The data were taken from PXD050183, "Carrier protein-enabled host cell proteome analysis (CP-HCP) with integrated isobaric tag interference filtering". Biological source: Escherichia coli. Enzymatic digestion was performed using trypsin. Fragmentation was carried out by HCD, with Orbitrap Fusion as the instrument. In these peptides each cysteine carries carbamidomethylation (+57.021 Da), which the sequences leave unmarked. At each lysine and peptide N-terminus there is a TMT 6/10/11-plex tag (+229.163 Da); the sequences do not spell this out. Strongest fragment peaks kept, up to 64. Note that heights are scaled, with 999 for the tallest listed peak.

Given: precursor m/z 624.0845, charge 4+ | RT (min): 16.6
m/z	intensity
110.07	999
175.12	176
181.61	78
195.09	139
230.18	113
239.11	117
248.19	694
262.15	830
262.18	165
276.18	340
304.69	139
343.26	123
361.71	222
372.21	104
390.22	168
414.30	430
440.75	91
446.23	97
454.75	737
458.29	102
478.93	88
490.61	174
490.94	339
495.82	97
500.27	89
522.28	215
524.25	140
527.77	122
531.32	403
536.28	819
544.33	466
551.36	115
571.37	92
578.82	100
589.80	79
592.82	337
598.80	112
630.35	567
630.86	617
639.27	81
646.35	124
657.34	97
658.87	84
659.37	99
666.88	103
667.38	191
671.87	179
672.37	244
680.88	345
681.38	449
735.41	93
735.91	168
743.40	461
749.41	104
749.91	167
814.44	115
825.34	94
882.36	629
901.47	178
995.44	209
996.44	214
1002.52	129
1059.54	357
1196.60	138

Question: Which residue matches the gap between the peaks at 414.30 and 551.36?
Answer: gap=137.06; residue=histidine (H); residue mass=137.06

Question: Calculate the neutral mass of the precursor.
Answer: Take the m/z, subtract 1.00728, multiply what remains by 4, and you get 2492.309 Da.

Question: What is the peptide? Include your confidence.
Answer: LAHGNGEYLIHGTSAPDSVGLR 99%

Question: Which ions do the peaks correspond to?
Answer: y1 175.12 | y5 531.32 | y6 646.35 | y7 743.40 | y7 2+ 372.21 | y8 814.44 | y9 901.47 | y10 1002.52 | y11 1059.54 | y12 1196.60 | y12 2+ 598.80 | b1 343.26 | b2 414.30 | b3 551.36 | b3 2+ 276.18 | b4 2+ 304.69 | b5 2+ 361.71 | b6 2+ 390.22 | b7 2+ 454.75 | b8 2+ 536.28 | b9 2+ 592.82 | b11 3+ 478.93 | y12-H2O 2+ 589.80 | b7-NH3 2+ 446.23 | b8-NH3 2+ 527.77 | internal-HG 195.09 | imm. H 110.07